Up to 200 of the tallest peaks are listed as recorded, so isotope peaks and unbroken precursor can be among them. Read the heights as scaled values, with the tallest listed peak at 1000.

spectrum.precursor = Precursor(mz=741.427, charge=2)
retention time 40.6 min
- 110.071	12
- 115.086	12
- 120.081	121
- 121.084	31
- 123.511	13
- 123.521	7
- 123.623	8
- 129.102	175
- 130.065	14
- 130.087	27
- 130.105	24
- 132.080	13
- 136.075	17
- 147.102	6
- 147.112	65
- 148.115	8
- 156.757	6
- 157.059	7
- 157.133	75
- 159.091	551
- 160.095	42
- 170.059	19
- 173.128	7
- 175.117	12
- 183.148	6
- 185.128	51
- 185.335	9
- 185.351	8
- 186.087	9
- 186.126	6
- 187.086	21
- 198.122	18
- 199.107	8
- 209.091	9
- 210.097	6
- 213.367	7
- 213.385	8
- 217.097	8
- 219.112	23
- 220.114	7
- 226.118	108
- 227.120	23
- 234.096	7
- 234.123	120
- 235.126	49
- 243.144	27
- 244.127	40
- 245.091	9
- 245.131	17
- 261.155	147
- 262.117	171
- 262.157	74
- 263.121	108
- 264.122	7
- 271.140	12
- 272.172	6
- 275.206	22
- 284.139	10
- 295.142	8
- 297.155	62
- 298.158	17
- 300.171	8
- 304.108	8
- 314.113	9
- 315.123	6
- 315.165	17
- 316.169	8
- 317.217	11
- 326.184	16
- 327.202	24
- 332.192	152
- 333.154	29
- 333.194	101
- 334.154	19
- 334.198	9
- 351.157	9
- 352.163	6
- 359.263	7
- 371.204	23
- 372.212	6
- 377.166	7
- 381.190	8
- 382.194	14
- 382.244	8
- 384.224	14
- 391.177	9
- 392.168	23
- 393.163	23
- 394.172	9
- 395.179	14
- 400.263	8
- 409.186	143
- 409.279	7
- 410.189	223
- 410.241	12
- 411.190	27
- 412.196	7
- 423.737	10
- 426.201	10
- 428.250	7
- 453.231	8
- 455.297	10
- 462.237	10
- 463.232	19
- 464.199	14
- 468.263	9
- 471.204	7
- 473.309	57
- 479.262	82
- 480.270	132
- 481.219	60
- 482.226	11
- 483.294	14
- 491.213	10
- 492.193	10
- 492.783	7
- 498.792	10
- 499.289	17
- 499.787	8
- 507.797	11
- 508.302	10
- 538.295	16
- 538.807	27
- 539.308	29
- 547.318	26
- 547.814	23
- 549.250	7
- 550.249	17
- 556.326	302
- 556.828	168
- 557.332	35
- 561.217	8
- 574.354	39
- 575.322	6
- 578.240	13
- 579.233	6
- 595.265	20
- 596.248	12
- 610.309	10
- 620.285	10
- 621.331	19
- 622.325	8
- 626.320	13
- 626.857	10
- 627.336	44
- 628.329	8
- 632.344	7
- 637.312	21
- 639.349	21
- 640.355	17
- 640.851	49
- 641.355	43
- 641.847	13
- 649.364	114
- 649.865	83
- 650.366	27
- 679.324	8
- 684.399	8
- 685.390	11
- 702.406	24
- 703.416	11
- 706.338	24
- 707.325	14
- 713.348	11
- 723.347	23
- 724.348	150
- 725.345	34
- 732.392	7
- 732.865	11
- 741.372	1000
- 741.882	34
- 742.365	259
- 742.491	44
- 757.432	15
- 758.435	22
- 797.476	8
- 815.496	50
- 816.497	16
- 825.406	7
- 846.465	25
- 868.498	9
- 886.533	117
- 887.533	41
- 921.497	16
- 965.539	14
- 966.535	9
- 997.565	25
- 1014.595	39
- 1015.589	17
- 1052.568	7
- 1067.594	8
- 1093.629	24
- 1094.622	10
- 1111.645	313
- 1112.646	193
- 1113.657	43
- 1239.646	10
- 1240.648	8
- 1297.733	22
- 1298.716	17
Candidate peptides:
1) AIWPQALQTPTKK	0.99
Modified residues: none | Monoisotopic mass: 1480.8402 Da | Intensity explained: 42% | Cleavages seen: 9 of 12 | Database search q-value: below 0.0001 | Precursor neutral mass: 1480.839 Da
Matched peaks:
y1-H2O	129.102
y1-NH3	130.087
y1-H2O isotope	130.105
y1	147.112
y1 isotope	148.115
a2	157.133
imm W	159.091
imm W isotope	160.095
b2	185.128
internal PQ-CO	198.122
internal TP	199.107
internal PQ	226.118
internal PQ isotope	227.120
y2	275.206
internal WP	284.139
internal PQA	297.155
internal PQA isotope	298.158
internal IW	300.171
internal PTK	327.202
b3	371.204
internal PQAL	410.241
internal WPQ	412.196
internal TPTK	428.250
y4-H2O	455.297
b4	468.263
y4	473.309
y9-H2O++	498.792
y9-NH3++	499.289
y9-NH3++ isotope	499.787
y9++	507.797
y9++ isotope	508.302
internal PQALQ	538.295
y10-H2O++	547.318
y10-H2O++ isotope	547.814
y10++	556.326
y10++ isotope	556.828
y10++ 2nd isotope	557.332
y5	574.354
internal PQALQT	639.349
internal PQALQT isotope	640.355
y11-NH3++	640.851
y11-NH3++ isotope	641.355
y11++	649.364
y11++ isotope	649.865
y11++ 2nd isotope	650.366
y6-H2O	684.399
y6-NH3	685.390
y7	815.496
y7 isotope	816.497
y8	886.533
y8 isotope	887.533
y9-NH3	997.565
y9	1014.595
y10-H2O	1093.629
y10-H2O isotope	1094.622
y10	1111.645
y10 isotope	1112.646
y10 2nd isotope	1113.657
y11	1297.733

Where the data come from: The sample derives from Maribacter sp. MAR_2009_72. Conditions of this sample: strain: MAR_2009_72 (DSM 29384); material: cells; medium: HaHa_100V with 0.3 g/L casamino acids; treatment: galactose; dose: 2 g/L; time: harvest at OD600 0.25. The digesting enzyme was trypsin. Spectra were recorded on Q Exactive HF using HCD fragmentation.